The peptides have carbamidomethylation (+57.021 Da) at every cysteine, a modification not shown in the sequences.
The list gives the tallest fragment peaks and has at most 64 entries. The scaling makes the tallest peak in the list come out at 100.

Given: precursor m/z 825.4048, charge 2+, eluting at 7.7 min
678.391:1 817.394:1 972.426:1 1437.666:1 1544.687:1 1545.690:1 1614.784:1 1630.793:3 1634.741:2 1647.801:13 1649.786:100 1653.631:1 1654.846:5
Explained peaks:
| m/z | ion |
|---|---|
| 678.391 | b6 |
| 972.426 | y9 |
| 1437.666 | y13 |
Top candidate: VLVTHQTGPDEDNPK
Assignment confidence: tentative, 60%
Other candidates: something unlisted [tentative, 40%]

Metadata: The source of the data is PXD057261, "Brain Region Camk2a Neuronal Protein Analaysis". The sample material stems from Mus musculus. Conditions of this sample: extract: BONCAT-labelled protein enrichment (DBCO beads). Cleaved with trypsin. For these measurements the instrument was timsTOF Pro.